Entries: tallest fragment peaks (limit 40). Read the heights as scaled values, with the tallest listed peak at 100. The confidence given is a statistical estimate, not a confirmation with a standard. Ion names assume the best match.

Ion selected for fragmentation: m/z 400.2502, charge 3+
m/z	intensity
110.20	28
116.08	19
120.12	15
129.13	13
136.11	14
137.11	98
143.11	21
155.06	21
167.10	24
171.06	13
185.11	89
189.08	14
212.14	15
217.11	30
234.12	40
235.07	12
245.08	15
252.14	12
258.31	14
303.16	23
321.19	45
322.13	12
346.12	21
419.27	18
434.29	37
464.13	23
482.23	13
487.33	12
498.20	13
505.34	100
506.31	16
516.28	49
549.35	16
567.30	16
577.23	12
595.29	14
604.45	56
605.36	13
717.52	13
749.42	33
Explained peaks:
y1: 185.11
y2: 321.19
y3: 434.29
y4: 505.34
y5: 604.45
y6: 717.52
b4: 482.23
b5: 595.29
y1-H2O: 167.10
y4-H2O: 487.33
b4-H2O: 464.13
y5²⁺ or y2-H2O: 303.16
y4 isotope: 506.31
y5 isotope: 605.36
Assignment: K(+8)TDEIVALK(+8)R(+10), probability 95%
PTMs: a heavy SILAC label on K1, a heavy SILAC label on K9 and a heavy SILAC label on R10; Chemical formula: C33[13C]18H93N7[15N]8O16; Calculated mass: 1197.7291 Da; Explained intensity: 45%; Bonds covered: 6 of 9; Residues the ladder does not order: K1-E4

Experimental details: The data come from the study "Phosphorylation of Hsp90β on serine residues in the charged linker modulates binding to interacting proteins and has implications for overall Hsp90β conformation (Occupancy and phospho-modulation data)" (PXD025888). The material is from Homo sapiens. Instrument: Orbitrap Fusion. Expect fragment mass errors of up to 0.5 m/z.